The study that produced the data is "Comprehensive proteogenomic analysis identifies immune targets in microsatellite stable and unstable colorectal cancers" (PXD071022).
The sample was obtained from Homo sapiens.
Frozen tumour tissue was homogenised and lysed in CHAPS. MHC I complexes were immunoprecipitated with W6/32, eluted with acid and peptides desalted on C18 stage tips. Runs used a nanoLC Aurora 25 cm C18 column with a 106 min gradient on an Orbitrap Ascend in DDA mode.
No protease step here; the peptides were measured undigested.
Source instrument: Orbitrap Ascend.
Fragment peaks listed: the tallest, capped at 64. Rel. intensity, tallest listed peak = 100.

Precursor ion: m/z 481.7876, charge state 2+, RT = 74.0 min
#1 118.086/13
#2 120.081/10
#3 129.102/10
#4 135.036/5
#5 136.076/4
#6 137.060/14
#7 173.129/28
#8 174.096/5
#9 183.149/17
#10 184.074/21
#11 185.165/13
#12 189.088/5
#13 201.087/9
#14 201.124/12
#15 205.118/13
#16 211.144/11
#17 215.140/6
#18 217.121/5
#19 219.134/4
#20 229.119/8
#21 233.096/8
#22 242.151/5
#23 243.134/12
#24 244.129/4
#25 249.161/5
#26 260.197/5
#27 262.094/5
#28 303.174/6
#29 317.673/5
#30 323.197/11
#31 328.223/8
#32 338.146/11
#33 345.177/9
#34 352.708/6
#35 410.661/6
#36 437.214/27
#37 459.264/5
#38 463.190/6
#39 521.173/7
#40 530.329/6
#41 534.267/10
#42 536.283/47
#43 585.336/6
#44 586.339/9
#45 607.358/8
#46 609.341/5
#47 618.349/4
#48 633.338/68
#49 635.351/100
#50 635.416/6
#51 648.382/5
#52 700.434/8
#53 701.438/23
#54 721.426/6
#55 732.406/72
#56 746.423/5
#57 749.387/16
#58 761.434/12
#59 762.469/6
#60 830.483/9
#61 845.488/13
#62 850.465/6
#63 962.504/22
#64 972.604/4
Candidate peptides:
#1 AEHVVVPIV, probability 99%
Mods: none
Formula: C45H75N11O12
Backbone bonds with an ion: 7 of 8
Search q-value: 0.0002
Protein match: MORC family CW-type zinc finger protein 3 (MORC3, Q14149)
Position in protein: 140-148
Organism: Homo sapiens
Precursor neutral mass: 961.561 Da
Stretches of unproven order: A1-E2
Interpreted peaks: 635.351 [b6], 732.406 [b7], 536.283 [b5], 437.214 [b4], 118.086 [y1], 845.488 [b8], 338.146 [b3], 201.087 [b2], 328.223 [y3], 607.358 [a6]